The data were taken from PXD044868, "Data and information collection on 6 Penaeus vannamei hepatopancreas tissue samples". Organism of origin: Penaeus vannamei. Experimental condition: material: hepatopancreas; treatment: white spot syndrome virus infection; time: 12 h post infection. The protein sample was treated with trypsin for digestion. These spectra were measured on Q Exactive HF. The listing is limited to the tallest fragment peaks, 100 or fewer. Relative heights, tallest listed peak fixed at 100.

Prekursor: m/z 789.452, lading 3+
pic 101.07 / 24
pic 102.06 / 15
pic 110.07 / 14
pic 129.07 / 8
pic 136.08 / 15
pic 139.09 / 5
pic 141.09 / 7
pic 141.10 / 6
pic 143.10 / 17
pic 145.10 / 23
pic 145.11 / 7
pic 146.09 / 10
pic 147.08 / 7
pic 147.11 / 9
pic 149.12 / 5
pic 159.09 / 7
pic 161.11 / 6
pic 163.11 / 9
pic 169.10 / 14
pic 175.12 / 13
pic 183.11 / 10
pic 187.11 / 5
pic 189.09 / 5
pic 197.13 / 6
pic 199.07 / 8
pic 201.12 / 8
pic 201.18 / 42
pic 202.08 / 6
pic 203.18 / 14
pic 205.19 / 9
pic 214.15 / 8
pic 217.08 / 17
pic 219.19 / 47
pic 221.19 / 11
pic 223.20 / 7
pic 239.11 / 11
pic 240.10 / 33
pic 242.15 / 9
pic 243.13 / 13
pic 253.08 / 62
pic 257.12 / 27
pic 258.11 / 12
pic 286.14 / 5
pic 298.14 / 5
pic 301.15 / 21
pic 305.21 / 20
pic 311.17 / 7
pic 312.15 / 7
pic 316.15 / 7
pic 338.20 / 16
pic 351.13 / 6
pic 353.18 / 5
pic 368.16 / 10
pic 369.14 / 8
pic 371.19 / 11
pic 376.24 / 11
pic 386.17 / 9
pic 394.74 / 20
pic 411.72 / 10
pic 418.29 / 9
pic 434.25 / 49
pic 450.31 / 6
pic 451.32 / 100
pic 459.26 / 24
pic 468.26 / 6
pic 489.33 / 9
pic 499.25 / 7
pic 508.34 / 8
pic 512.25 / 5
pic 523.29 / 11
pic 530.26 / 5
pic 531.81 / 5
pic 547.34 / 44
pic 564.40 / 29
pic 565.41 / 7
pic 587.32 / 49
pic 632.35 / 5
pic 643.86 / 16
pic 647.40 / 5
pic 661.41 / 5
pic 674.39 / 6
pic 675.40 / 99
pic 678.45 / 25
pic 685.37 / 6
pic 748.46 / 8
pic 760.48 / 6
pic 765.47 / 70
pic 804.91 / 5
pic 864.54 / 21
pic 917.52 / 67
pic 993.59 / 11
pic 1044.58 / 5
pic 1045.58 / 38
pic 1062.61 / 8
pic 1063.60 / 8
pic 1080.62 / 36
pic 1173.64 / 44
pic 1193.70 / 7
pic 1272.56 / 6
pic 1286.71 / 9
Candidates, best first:
1. (itraq8)-EIQIEQQISEVSNLK(itraq8)	0.99
Modified residues: an iTRAQ 8-plex tag on the N-terminus and an iTRAQ 8-plex tag on K15; Chemical formula: C89[13C]14H176N26[15N]2O34; Calculated monoisotopic mass: 2365.3314 Da; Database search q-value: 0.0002; Protein: Putative ribosome-binding protein 1-like isoform X11 (C7M84_012482, A0A423UA04); Measured neutral mass: 2365.334 Da; Order not shown by the fragments: I4-E5
Peak labels: 451.32 y1+; 675.40 b3+; 765.47 y4+; 917.52 b5+; 434.25 b1+; 1173.64 b7+; 547.34 b2+; 1045.58 b6+; 1080.62 y7+; 240.10 internal EQ-H2O; 564.40 y2+; 257.12 internal QQ; 678.45 y3+; 101.07 Imm-Q; 301.15 internal VSN; 864.54 y5+; 305.21 intact tag; 217.08 internal SE; 102.06 Imm-E; 169.10 internal VS-H2O; 243.13 internal IE; 258.11 internal EQ; 371.19 internal QIE; 993.59 y6+; 368.16 internal EQQ-H2O; 183.11 internal IS-H2O; 1286.71 b8+; 386.17 internal EQQ; 242.15 internal IQ; 1063.60 y7-NH3+; 201.12 internal IS; 214.15 internal IQ-CO; 1062.61 y7-H2O+; 199.07 internal SE-H2O; 316.15 internal SEV; 499.25 internal QIEQ; 1193.70 y8+; 202.08 internal SN; 189.09 internal SE-CO; 187.11 internal VS; 661.41 y3-NH3+; 298.14 internal SEV-H2O; 531.81 y7-H2O++; 647.40 a3+; 353.18 internal QIE-H2O